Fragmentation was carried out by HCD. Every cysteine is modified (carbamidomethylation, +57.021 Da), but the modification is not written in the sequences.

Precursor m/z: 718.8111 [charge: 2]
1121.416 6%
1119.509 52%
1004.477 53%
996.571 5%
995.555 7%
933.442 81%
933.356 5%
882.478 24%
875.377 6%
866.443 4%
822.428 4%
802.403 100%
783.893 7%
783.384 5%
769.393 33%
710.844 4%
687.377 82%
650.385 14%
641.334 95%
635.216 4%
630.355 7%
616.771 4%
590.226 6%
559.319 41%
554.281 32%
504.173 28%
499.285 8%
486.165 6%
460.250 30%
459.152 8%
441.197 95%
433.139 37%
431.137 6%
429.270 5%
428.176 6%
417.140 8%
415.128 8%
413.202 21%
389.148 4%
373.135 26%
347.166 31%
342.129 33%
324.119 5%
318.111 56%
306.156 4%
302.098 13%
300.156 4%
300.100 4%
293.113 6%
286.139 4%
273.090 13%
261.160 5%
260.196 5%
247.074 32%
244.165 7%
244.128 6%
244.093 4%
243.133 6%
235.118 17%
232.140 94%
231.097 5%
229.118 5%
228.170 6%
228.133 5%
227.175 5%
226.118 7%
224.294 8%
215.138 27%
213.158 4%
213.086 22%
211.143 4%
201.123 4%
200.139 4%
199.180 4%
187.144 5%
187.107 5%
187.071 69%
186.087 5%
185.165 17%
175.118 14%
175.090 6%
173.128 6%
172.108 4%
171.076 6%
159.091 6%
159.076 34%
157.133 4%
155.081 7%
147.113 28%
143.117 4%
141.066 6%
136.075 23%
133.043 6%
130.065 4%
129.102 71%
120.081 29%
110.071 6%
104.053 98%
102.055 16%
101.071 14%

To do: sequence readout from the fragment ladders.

Precursor m/z 718.8111 at 2+ works out to 1435.608 Da neutral mass.

y series, C-terminal end first, starting from the mass of water plus a proton (19.018):
y1 175.118: +156.100 = R
y2 232.140: +57.022 = G
y3 347.166: +115.026 = D
y4 460.250: +113.084 = L/I
y5 559.319: +99.069 = V
y6 630.355: +71.036 = A
y7 687.377: +57.022 = G
y8 802.403: +115.026 = D
y9 933.442: +131.039 = M
y10 1004.477: +71.035 = A
y11 1119.509: +115.032 = D
Difference between MH+ and the last y ion: 317.11 = a gap, perhaps M + W

b-ion series, N-terminus onward, starting at 1.007 (a proton):
b? 187.071: +186.064 = a gap, perhaps W, or A + D, or E + G
b? 318.111: +131.040 = M
b? 433.139: +115.028 = D
b? 504.173: +71.034 = A
b? 635.216: +131.043 = M

Sequence with mass gaps: [gap 186.064]MDAMDGAVLDGR. Mass does not tell L from I, so L stands for either.

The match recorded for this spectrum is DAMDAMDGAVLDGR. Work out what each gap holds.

186.064 Da is DA, whose residues add up to 186.064.
The peptide's calculated mass is 1435.607 Da.

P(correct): 99%
Peak assignments: {"immonium M": 104.053, "a2": 159.076, "y1": 175.118, "internal VL-28": 185.165, "b2": 187.071, "internal LD-28": 201.123, "internal VL": 213.158, "internal GAV": 228.133, "internal LD": 229.118, "y2": 232.140, "internal DGA": 244.093, "internal MD": 247.074, "internal LDG": 286.139, "b3-18": 300.100, "b3": 318.111, "y3": 347.166, "internal AMDA": 389.148, "b4-18": 415.128, "b4": 433.139, "y4": 460.250, "b5-18": 486.165, "b5": 504.173, "y5": 559.319, "y12-18(2+)": 616.771, "y6": 630.355, "b6": 635.216, "y7": 687.377, "y8": 802.403, "y9": 933.442, "y10": 1004.477, "y11": 1119.509}